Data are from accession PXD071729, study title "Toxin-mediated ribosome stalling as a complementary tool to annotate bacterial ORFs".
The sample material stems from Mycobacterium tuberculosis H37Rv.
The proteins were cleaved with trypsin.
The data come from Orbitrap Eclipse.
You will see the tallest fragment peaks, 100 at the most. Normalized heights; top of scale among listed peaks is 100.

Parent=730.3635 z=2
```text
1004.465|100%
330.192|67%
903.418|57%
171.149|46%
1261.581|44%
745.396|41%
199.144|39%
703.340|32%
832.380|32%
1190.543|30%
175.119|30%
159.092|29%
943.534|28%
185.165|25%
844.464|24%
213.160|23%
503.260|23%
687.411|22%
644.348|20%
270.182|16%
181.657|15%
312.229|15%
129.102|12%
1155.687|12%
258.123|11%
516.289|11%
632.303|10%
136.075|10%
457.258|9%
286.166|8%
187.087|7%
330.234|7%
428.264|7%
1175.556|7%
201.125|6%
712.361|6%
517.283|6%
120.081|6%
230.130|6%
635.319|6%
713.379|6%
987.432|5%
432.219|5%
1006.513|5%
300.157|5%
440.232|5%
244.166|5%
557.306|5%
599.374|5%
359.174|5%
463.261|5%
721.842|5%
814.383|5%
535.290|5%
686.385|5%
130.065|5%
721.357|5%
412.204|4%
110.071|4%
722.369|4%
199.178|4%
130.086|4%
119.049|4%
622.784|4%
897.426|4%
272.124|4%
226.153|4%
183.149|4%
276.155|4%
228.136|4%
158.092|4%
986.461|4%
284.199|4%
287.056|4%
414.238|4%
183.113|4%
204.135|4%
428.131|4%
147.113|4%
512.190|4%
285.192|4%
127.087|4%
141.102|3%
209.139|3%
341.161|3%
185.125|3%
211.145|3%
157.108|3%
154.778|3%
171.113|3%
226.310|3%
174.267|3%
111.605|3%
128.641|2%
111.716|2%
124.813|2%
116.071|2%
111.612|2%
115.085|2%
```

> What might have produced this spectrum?
VVAWTAEAEAQER
Posterior probability: 99%

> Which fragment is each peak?
157.108 -> y1-H2O, 158.092 -> y1-NH3, 159.092 -> imm. W, 171.113 -> internal VA, 171.149 -> a2, 175.119 -> y1, 199.144 -> b2, 230.130 -> internal AW-CO, 258.123 -> internal AW, 270.182 -> b3, 272.124 -> internal AEA, 341.161 -> internal AWT-H2O, 359.174 -> internal AWT, 432.219 -> y3, 503.260 -> y4, 557.306 -> b5, 622.784 -> y11-NH3^2, 632.303 -> y5, 703.340 -> y6, 721.357 -> parent-H2O^2, 721.842 -> parent-NH3^2, 832.380 -> y7, 903.418 -> y8, 986.461 -> y9-H2O, 987.432 -> y9-NH3, 1004.465 -> y9, 1190.543 -> y10, 1261.581 -> y11

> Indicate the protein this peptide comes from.
Acyl-[acyl-carrier-protein] dehydrogenase MbtN (mbtN, P9WQF9), residues 22 to 34.

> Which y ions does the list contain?
y1, y3, y4, y5, y6, y7, y8, y9, y10 and y11.

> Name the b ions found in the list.
b2, b3 and b5.